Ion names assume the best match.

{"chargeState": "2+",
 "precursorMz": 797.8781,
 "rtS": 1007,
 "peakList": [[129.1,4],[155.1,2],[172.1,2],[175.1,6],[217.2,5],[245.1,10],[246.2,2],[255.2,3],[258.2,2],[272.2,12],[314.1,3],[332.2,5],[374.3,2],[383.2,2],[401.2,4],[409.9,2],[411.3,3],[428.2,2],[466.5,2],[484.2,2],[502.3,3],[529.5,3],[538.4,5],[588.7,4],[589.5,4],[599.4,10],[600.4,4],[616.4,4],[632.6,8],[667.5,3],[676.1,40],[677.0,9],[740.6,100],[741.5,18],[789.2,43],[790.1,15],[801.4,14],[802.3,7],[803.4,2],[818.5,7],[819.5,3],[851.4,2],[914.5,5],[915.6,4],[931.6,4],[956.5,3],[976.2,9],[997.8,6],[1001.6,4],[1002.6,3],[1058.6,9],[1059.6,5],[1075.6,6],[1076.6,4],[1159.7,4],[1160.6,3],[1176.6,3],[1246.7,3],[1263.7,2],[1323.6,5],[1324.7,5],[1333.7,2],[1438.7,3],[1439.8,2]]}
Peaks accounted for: 175.1 = y1 | 272.2 = y2 | 428.2 = y3 | 616.4 = y5 | 818.5 = y7 | 409.9 = y7++ | 931.6 = y8 | 466.5 = y8++ | 1075.6 = y10 | 538.4 = y10++ | 1176.6 = y11 | 1263.7 = y12 | 632.6 = y12++ | 676.1 = y13++ | 740.6 = y14++ | 245.1 = b2 | 332.2 = b3 | 1323.6 = b13 | 255.2 = y2-NH3 | 411.3 = y3-NH3 | 599.4 = y5-NH3 | 801.4 = y7-NH3 | 914.5 = y8-NH3 | 1001.6 = y9-NH3 | 1058.6 = y10-NH3 | 1159.7 = y11-NH3 | 1246.7 = y12-NH3 | 1333.7 = y13-NH3 | 314.1 = b3-H2O | 401.2 = b4-H2O | 502.3 = b5-H2O | 217.2 = a2 | 789.2 = p-H2O++ | 600.4 = y5-NH3 13C | 802.3 = y7-NH3 13C | 819.5 = y7 13C | 1002.6 = y9-NH3 13C | 1059.6 = y10-NH3 13C | 1076.6 = y10 13C | 1160.6 = y11-NH3 13C | 1324.7 = b13 13C
Match: DESSTGSLAMSTRPR (99%)
Theoretical neutral mass: 1593.7417 Da
Share of listed intensity explained: 78%
Bonds covered: 11 of 14
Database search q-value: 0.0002
From protein: Nucleolar protein 8 (NOL8, Q76FK4)
Precursor neutral mass: 1593.742 Da
Order not shown by the fragments: G6-S7, A9-M10, S11-T12

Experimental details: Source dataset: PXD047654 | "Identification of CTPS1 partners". Source organism: Homo sapiens. Sample details: strain: HEK293T; material: cells; extract: GFP-Trap immunoprecipitate, on-bead tryptic digest. Peptides were produced with trypsin as the protease. The spectra come from Orbitrap Fusion, and fragmentation was by HCD. Low-resolution MS/MS; allow 0.5 m/z on fragment masses.